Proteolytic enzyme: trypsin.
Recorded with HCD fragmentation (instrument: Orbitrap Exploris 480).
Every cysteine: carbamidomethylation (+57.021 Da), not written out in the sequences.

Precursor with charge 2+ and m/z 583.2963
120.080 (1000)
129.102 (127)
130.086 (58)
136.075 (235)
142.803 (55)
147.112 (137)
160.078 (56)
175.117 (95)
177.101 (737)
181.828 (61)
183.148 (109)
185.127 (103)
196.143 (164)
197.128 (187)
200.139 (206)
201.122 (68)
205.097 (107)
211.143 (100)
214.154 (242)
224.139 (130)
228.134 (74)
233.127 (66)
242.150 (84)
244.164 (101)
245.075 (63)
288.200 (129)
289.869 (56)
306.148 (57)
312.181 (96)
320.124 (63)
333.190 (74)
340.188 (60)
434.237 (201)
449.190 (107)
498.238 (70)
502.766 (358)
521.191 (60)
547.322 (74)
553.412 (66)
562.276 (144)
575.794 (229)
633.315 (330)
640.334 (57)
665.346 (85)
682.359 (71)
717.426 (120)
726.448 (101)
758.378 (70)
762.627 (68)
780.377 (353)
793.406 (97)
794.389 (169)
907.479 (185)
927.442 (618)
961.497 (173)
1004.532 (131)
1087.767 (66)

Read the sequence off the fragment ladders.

The 2+ precursor ion, m/z 583.2963, has neutral mass 1164.578 Da.

y ladder as read from the C-terminus, with water plus a proton (19.018) as the base:
y1 147.112: +128.094 = K
y2 333.190: +186.078 = W
y3 434.237: +101.047 = T
y4 547.322: +113.085 = L/I
y6 717.426: +170.104 = a gap consistent with A + V, or G + L/I
y8 961.497: +244.071 = a gap consistent with D + E, or M(+15.99) + P
How far from the last y ion to MH+? 204.09 = a gap consistent with F + G

b series, read from the N-terminus, beginning at a proton (1.007):
b2 205.097: +204.090 = a gap consistent with F + G
b3 320.124: +115.027 = D

The complement of y 717.426 lies 129.04 from b 320.124: E

Together the steps give <gap 204.090>DE<gap 170.104>LTWK, with each open stretch written as its mass. Read L as L or I.

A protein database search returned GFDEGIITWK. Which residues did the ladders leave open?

GF weighs 204.090, for the gap of 204.090.
GI weighs 170.106, for the gap of 170.104.
The whole peptide comes to 1164.582 Da, against 1164.578 measured.

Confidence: 0.99
Assignments:
120.08 imm F
129.10 y1-H2O
130.09 y1-NH3
147.11 y1
177.10 a2
205.10 b2
320.12 b3
333.19 y2
434.24 y3
547.32 y4
717.43 y6
961.50 y8